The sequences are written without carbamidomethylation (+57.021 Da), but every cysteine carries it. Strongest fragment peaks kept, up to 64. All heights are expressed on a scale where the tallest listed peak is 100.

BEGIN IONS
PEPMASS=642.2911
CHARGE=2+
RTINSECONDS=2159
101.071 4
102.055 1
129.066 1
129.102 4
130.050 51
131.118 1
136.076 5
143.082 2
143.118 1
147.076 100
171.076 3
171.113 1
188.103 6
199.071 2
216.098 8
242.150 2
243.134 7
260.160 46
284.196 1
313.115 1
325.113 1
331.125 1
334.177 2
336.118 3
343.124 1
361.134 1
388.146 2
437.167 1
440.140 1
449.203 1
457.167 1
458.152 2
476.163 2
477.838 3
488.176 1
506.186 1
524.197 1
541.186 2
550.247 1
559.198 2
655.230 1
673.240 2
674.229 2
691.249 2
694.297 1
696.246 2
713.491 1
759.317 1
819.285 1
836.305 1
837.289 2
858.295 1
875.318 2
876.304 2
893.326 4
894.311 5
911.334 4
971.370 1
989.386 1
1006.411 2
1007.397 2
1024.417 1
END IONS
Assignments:
- imm(Q), 101.071
- y1-H2O, 129.066
- y1-NH3, 130.050
- imm(Y), 136.076
- internal GI-CO, 143.118
- y1, 147.076
- internal GI, 171.113
- a2, 188.103
- b2-NH3, 199.071
- b2, 216.098
- y2-H2O, 242.150
- y2-NH3, 243.134
- y2, 260.160
- internal GIL, 284.196
- b3-H2O, 313.115
- b3, 331.125
- internal YGI, 334.177
- internal DYG, 336.118
- internal TDGS, 361.134
- b4, 388.146
- internal TDYG, 437.167
- internal DYGI, 449.203
- b5-H2O, 457.167
- b5-NH3, 458.152
- b6-NH3, 559.198
- b7-H2O, 673.240
- b7-NH3, 674.229
- b7, 691.249
- b8-H2O, 836.305
- b8-NH3, 837.289
- b9-H2O, 893.326
- b9-NH3, 894.311
- b9, 911.334
- b10-H2O, 1006.411
- b10-NH3, 1007.397
- b10, 1024.417
Possible identities:
  NTDGSTDYGILQ: 99%
Chemical formula: C53H82N14O23
Calculated monoisotopic mass: 1282.5677 Da
Explained intensity: 87%
Bonds covered: 7 of 11
From protein: Lysozyme C (LYZ, P00698)
Protein positions: 64-75
Organism: Gallus gallus
Observed mass: 1282.568 Da
Specificity: one end was not made by the enzyme

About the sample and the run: Species sampled: Caulobacter vibrioides. Recorded for this sample: strain: NA1000 derivative; material: cells; extract: anti-FLAG co-immunoprecipitation after formaldehyde crosslinking. Digestion enzyme: trypsin. Mass spectrometer Q Exactive Plus, fragmentation HCD.